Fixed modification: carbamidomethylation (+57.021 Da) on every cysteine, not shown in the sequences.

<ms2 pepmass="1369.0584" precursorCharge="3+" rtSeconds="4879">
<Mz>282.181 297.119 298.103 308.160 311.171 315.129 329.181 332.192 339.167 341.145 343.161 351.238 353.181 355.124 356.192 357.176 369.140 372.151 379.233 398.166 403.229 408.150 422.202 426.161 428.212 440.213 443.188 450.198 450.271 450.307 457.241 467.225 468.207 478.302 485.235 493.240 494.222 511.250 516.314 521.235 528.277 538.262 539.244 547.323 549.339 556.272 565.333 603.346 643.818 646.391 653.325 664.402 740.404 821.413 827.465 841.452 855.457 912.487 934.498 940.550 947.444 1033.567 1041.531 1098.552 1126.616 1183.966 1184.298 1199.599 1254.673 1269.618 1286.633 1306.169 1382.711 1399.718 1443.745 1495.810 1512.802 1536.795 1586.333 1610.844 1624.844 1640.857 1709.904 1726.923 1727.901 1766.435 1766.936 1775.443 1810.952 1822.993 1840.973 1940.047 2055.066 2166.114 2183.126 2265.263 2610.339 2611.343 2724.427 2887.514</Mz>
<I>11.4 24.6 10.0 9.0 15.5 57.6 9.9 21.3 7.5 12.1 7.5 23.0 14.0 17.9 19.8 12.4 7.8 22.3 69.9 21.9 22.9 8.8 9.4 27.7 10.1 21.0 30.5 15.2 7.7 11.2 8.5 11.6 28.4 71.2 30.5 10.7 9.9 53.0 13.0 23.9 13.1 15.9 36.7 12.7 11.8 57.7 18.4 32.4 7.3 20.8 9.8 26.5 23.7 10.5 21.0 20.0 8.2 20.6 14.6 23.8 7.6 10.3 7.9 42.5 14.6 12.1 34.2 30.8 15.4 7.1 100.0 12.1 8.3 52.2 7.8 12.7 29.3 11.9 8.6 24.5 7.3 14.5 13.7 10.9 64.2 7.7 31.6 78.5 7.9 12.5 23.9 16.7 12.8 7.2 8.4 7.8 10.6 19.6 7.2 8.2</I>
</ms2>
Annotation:
332.192: y3
403.229: y4
516.314: y5
603.346: y6
740.404: y7
841.452: y8
912.487: y9
1041.531: y10
1098.552: y11
1199.599: y12
1286.633: y13
643.818: y13^2
1399.718: y14
1512.802: y15
1640.857: y16
1727.901: y17
1840.973: y18
1940.047: y19
2055.066: y20
2183.126: y21
2610.339: y25
1443.745: y27^2
1536.795: y29^2
1586.333: y30^2
1726.923: y33^2
1775.443: y34^2
1810.952: y35^2
356.192: b4
485.235: b5
556.272: b6
653.325: b7
821.413: b9
934.498: b10
1033.567: b11
1495.810: b15
2166.114: b21
1269.618: y13-17
1766.435: y34-18^2
1766.936: y34-17^2
339.167: b4-17
467.225: b5-18
468.207: b5-17
538.262: b6-18
539.244: b6-17
457.241: a5
528.277: a6
282.181: int PAI
297.119: int ANE-18
311.171: int LSQ-18
315.129: int ANE
329.181: int LSQ
343.161: int QDV
357.176: int LQD
372.151: int GANE
379.233: int PPAI
428.212: int LGEQ
478.302: int PPAIV
565.333: int PPAIVS
2611.343: y25 isotope
Ranking:
  LGANEAPPAIVSVYLGEQLQDVLSQLISTGEATHSLAGQK - 99%
Modified residues: none
Calculated monoisotopic mass: 4104.1379 Da
Bond coverage: 28 of 39
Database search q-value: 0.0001
Protein match: Glutamate--ammonia ligase, catalytic domain protein (glnA, C7G5D7)
Residues: 387-426
Taxon: Roseburia intestinalis

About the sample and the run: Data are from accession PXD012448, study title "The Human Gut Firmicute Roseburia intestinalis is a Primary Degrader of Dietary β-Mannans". The sample was taken from Roseburia intestinalis L1-82. Digestion of the proteins employed trypsin. Measured on Q Exactive (HCD).